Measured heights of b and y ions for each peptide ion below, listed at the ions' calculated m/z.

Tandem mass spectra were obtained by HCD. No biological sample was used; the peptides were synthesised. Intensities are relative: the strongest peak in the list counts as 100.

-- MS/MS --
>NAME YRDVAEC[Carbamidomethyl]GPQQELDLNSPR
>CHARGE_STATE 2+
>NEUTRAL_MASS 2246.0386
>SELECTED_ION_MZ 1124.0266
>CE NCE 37
175.119; 12 "y1"
272.172; 21 "y2"
320.172; 11 "b2"
359.204; 11 "y3"
435.199; 24 "b3"
473.247; 9 "y4"
534.267; 7 "b4"
586.331; 100 "y5"
605.304; 10 "b5"
648.831; 1 "y11++"
701.358; 11 "y6"
717.309; 5 "b12++"
734.347; 24 "b6"
814.442; 16 "y7"
831.365; 2 "b14++"
894.377; 9 "b7"
943.484; 6 "y8"
951.399; 12 "b8"
1042.495; 2 "y18++"
1048.452; 2 "b9"
1071.543; 5 "y9"
1176.510; 6 "b10"
1296.654; 9 "y11"
1304.569; 3 "b11"
1353.676; 13 "y12"
1433.611; 9 "b12"
1513.706; 12 "y13"
1546.695; 3 "b13"
1642.749; 4 "y14"
1661.722; 29 "b14"
1713.786; 6 "y15"
1812.854; 5 "y16"
1888.849; 2 "b16"
1927.881; 2 "y17"
1975.881; 2 "b17"

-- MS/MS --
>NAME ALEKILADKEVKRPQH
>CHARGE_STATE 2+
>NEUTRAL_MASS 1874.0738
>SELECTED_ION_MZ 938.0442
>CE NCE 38
156.077; 51 "y1"
185.128; 75 "b2"
314.171; 28 "b3"
381.188; 26 "y3"
442.266; 33 "b4"
511.299; 6 "y8++"
555.350; 76 "b5"
660.873; 12 "y11++"
665.384; 13 "y5"
668.434; 18 "b6"
717.415; 7 "y12++"
739.471; 6 "b7"
764.453; 32 "y6"
781.462; 12 "y13++"
893.495; 28 "y7"
1021.590; 93 "y8"
1136.617; 54 "y9"
1207.654; 78 "y10"
1320.738; 100 "y11"
1433.822; 43 "y12"

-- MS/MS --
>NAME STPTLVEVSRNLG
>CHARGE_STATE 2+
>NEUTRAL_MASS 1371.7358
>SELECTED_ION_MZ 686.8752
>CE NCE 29
189.087; 12 "b2"
189.123; 5 "y2"
286.140; 8 "b3"
303.166; 2 "y3"
387.187; 4 "b4"
437.243; 2 "y8++"
459.267; 8 "y4"
500.271; 8 "b5"
546.299; 27 "y5"
592.835; 100 "y11++"
599.340; 3 "b6"
645.368; 24 "y6"
649.359; 2 "b12++"
774.410; 64 "y7"
873.479; 74 "y8"
986.563; 29 "y9"
1070.584; 4 "b10"
1087.611; 19 "y10"
1184.663; 29 "y11"

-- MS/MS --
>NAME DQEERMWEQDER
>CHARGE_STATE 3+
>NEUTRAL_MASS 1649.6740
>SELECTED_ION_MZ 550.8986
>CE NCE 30
175.119; 7 "y1"
244.093; 19 "b2"
274.127; 1 "y4++"
304.162; 46 "y2"
329.643; 1 "b5++"
373.135; 3 "b3"
419.188; 7 "y3"
547.247; 24 "y4"
575.259; 13 "y8++"
639.780; 33 "y9++"
658.279; 10 "b5"
676.290; 20 "y5"
704.302; 100 "y10++"
789.320; 6 "b6"
862.369; 6 "y6"
975.399; 7 "b7"
1104.442; 15 "b8"